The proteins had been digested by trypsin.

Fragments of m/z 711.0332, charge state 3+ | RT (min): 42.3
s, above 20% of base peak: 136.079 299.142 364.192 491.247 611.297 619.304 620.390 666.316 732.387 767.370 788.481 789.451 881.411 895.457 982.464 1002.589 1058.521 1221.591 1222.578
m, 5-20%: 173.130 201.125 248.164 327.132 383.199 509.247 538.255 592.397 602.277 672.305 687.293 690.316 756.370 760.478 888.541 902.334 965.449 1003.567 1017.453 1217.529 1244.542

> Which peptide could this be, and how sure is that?
AVRPPVPAVDFTNTQEAYR
Confidence: firm

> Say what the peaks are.
int PAVD 383.199; y4 538.255; a6 592.397; b6 620.390; y5 666.316; y11 2+ 672.305; y13 2+ 756.370; a8 760.478; y6 767.370; b8 788.481; y7 881.411; y8-NH3 965.449; y8 982.464; b10 1002.589; y10 1244.542